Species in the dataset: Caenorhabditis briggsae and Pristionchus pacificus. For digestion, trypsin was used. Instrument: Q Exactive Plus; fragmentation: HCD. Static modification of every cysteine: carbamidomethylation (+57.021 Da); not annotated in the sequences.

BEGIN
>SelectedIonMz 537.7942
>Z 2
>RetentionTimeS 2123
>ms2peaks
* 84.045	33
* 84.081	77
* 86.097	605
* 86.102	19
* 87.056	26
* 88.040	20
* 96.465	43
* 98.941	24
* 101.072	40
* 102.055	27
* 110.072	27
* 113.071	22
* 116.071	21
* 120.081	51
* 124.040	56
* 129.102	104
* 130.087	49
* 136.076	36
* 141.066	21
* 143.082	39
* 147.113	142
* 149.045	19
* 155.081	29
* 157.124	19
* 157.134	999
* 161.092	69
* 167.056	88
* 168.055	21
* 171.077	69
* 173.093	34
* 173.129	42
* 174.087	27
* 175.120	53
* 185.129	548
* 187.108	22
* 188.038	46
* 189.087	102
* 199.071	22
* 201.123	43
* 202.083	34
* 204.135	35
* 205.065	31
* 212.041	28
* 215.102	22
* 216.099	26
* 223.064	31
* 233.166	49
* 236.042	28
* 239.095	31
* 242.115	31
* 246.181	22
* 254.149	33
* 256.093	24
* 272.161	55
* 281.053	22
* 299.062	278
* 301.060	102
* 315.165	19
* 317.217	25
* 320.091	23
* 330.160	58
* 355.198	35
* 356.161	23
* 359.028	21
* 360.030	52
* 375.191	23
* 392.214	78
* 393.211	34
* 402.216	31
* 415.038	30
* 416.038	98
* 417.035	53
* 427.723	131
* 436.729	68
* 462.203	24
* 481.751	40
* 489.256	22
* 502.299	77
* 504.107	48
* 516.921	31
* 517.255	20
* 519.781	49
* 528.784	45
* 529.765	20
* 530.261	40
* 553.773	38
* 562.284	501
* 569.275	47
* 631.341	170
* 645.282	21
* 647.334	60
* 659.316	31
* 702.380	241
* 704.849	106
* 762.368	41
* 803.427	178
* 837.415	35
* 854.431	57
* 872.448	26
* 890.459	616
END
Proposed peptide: ALSTAEANAVK
Assignment confidence: 99%
Modifications: none | Formula: C45H79N13O17 | Intensity explained: 58% | Backbone bonds with an ion: 8 of 10 | Species: Pristionchus pacificus | Residues the ladder does not order: A1-L2, A7-N8
Peak labels:
mz,ion
157.134,a(2)
890.459,y(9)
86.097,imm L/I
185.129,b(2)
702.380,y(7)
803.427,y(8)
631.341,y(6)
147.113,y(1)
129.102,y(1)-H2O
189.087,int ST
84.081,imm K-NH3
502.299,y(5)
171.077,int ST-H2O
161.092,int ST-CO
436.729,y(9)-H2O²⁺
272.161,b(3)
130.087,y(1)-NH3
528.784,parent-H2O²⁺
201.123,int LS
173.129,int LS-CO
355.198,b(4)-H2O
393.211,y(8)-H2O²⁺
173.093,int TA
254.149,b(3)-H2O
84.045,imm E-H2O
402.216,y(8)²⁺
155.081,int TA-H2O
102.055,imm E
872.448,y(9)-H2O
87.056,imm N
317.217,y(3)
246.181,y(2)